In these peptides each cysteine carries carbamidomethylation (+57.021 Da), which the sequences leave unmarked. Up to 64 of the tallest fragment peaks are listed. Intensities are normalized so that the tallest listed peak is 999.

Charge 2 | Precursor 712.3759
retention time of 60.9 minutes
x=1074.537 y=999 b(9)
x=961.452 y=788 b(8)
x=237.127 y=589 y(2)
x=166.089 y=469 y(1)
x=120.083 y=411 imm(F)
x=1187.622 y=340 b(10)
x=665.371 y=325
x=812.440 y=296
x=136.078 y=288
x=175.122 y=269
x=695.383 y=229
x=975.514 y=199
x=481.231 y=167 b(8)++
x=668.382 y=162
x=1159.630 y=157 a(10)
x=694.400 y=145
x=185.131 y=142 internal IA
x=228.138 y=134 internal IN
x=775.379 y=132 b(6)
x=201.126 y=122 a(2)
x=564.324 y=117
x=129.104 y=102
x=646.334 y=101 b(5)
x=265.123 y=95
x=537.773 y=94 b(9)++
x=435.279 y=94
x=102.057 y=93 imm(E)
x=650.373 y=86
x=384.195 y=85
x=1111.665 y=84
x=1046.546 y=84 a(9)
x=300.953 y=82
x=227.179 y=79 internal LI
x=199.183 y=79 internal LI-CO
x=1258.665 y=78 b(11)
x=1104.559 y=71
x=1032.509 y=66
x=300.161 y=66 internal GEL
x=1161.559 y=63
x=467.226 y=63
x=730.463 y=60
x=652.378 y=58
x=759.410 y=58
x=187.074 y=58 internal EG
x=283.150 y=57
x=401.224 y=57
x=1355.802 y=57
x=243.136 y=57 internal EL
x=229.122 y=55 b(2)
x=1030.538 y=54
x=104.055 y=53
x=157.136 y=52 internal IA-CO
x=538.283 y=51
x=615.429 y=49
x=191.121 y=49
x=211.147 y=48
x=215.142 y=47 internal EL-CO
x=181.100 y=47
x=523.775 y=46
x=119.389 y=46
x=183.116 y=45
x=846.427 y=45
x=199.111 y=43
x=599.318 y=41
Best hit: DINRFEGELIAF [very high]
Monoisotopic mass: 1422.7143 Da | Precursor error: +16.1 ppm | Matched intensity: 58% | Backbone bonds with an ion: 7 of 11 | Precursor neutral mass: 1422.737 Da | Termini: one end was not made by the enzyme

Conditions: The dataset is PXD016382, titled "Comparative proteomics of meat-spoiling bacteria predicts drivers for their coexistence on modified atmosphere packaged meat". The sample: material: bacterial cells; medium: meat simulation medium; time: exponential growth phase. The digestion used trypsin. Mass spectrometer: Q Exactive HF-X. Fragmentation method: HCD.